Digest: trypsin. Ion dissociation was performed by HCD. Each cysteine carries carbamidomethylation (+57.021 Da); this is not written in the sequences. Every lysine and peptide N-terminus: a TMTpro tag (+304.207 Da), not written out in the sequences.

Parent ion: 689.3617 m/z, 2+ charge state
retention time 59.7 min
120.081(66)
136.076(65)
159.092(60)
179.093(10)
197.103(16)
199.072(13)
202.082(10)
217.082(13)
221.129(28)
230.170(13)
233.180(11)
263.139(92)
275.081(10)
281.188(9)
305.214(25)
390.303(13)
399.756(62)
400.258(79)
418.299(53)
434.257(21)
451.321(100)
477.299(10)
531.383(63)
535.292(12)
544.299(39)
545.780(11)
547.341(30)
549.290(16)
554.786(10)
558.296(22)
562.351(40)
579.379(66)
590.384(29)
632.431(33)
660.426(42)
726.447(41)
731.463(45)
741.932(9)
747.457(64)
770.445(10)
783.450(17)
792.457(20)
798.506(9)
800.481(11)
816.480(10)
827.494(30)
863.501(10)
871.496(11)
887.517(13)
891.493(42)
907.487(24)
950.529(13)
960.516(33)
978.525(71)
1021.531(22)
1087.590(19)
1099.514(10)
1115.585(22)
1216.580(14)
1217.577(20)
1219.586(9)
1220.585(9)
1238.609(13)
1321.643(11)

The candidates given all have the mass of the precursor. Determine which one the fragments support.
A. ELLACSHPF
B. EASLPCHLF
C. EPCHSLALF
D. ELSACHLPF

Option A: ELLACSHPF. Number of matched b and y ions: 9 for A, 1 for B, 1 for C and 5 for D.

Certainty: 99%
Annotation: 263.139 (y2) | 434.257 (b1) | 547.341 (b2) | 660.426 (b3) | 731.463 (b4) | 891.493 (b5) | 978.525 (b6) | 1115.585 (b7) | 558.296 (b7++) | 960.516 (b6-H2O) | 549.290 (b7-H2O++) | 632.431 (a3) | 863.501 (a5) | 950.529 (a6) | 1087.590 (a7) | 120.081 (immonium F) | 305.214 (whole tag)